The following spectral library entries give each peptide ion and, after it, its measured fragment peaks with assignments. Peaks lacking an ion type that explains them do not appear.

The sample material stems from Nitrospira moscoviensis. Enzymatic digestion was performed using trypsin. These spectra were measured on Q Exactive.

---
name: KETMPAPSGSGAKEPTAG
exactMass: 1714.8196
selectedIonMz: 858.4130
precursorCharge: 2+
productMz: [141.101, 169.096, 171.112, 173.091, 181.096, 199.107, 205.098, 230.150, 233.094, 240.133, 241.116, 248.123, 252.133, 258.143, 270.143, 345.175, 359.191, 426.232, 457.204, 472.222, 474.221, 490.229, 602.309, 658.323, 686.329, 849.416, 1058.501, 1114.508, 1129.535, 1226.590, 1242.624, 1353.631, 1371.648]
I: [8, 12, 27, 13, 19, 56, 8, 7, 11, 37, 8, 23, 11, 42, 14, 100, 13, 14, 9, 18, 10, 42, 11, 27, 15, 7, 46, 26, 10, 70, 15, 22, 30]
annotation: ["int. PA-CO", "int. PA", "int. PT-CO", "int. TA", "int. PT-H2O", "int. PT", "int. TM-CO", "a2", "int. TM", "b2-H2O", "b2-NH3", "y3", "int. PTA-H2O", "b2", "int. PTA", "y4", "b3", "int. AKEP", "int. PSGSGA", "b4-H2O", "y5", "b4", "y6", "b6", "b14 2+", "parent-H2O 2+", "y12", "b12", "y13", "y14", "b13", "b14-H2O", "b14"]
Confidence: near certain, 99%

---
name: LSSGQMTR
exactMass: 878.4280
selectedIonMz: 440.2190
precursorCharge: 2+
productMz: [74.060, 84.045, 86.097, 101.071, 104.052, 112.087, 157.107, 158.092, 173.128, 175.118, 201.123, 407.205, 592.282, 679.313, 766.349]
I: [3, 8, 100, 11, 3, 5, 3, 4, 22, 26, 8, 6, 6, 16, 12]
annotation: ["T immonium", "Q-NH3 immonium", "L/I immonium", "Q immonium", "M immonium", "R-NH3 immonium", "y1-H2O", "y1-NH3", "a2", "y1", "b2", "y3", "y5", "y6", "y7"]
Confidence: near certain, 99%

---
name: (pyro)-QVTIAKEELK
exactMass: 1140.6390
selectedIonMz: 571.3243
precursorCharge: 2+
productMz: [84.045, 84.081, 86.097, 101.071, 102.055, 129.102, 130.086, 147.112, 183.112, 187.143, 200.138, 211.107, 215.138, 242.186, 259.091, 260.196, 284.160, 294.144, 311.170, 312.153, 329.180, 359.209, 371.227, 372.176, 387.185, 389.235, 397.243, 407.226, 415.750, 425.237, 458.221, 466.273, 496.272, 500.268, 518.281, 646.376, 699.393, 717.411, 735.394, 753.403, 830.498, 882.441, 931.531]
I: [4, 35, 100, 3, 6, 42, 22, 34, 16, 25, 9, 4, 6, 3, 3, 22, 2, 3, 3, 17, 3, 5, 6, 3, 5, 5, 9, 5, 5, 16, 6, 5, 6, 8, 10, 13, 3, 37, 3, 6, 8, 7, 3]
annotation: ["a1", "K-NH3 immonium", "L/I immonium", "Q immonium", "E immonium", "y1-H2O", "y1-NH3", "y1", "a2", "int. TI-CO", "int. AK", "b2", "int. TI", "y2-H2O", "int. EE", "y2", "a3", "b3-H2O", "int. AKE-H2O", "b3", "int. AKE", "y6 2+", "y3-H2O", "int. EEL", "int. KEE", "y3", "a4", "b4-H2O", "y7 2+", "b4", "int. AKEE", "y8 2+", "b5", "y4-H2O", "y4", "y5", "y6-H2O", "y6", "b7-H2O", "b7", "y7", "b8", "y8"]
Confidence: near certain, 99%

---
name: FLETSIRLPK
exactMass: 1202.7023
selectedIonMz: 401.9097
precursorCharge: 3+
productMz: [84.045, 84.082, 86.097, 102.056, 120.081, 129.103, 130.087, 147.113, 215.139, 226.156, 233.165, 243.134, 244.166, 261.161, 458.273, 463.277, 513.351, 626.432, 713.466, 814.517, 943.554]
I: [3, 9, 40, 5, 100, 8, 2, 3, 8, 2, 17, 4, 8, 2, 2, 3, 2, 2, 7, 8, 2]
annotation: ["E-H2O immonium", "K-NH3 immonium", "L/I immonium", "E immonium", "F immonium", "y1-H2O", "y1-NH3", "y1", "int. LE-CO", "y2-H2O", "a2", "int. LE", "y2", "b2", "int. TSIR", "y8-H2O 2+", "y4", "y5", "y6", "y7", "y8"]
Confidence: near certain, 99%

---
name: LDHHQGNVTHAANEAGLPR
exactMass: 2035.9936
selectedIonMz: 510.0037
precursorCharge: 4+
productMz: [158.091, 175.118, 186.087, 201.122, 209.102, 253.092, 255.144, 272.170, 275.124, 366.177, 380.515, 401.682, 442.214, 442.275, 451.217, 465.890, 475.242, 492.733, 501.744, 503.234, 513.312, 561.257, 570.272, 570.771, 605.786, 642.359, 689.823, 698.328, 756.392, 762.846, 827.435, 898.470, 984.467, 985.456, 1002.467]
I: [7, 33, 6, 9, 7, 9, 47, 47, 9, 22, 13, 8, 5, 100, 12, 7, 10, 9, 9, 8, 48, 16, 11, 12, 13, 15, 5, 9, 14, 5, 12, 10, 9, 6, 7]
annotation: ["y1-NH3", "y1", "int. QG", "a2", "int. HA", "int. DH", "y2-NH3", "y2", "int. HH", "b3", "b10 3+", "b7 2+", "b8-H2O 2+", "y4", "b8 2+", "b13 3+", "a4", "b9-H2O 2+", "b9 2+", "b4", "y5", "b10-H2O 2+", "b10 2+", "b10 2+ M+1", "b11 2+", "y6", "b13-NH3 2+", "b13 2+", "y7", "b14 2+", "y8", "y9", "b9-H2O", "b9-NH3", "b9"]
Confidence: near certain, 99%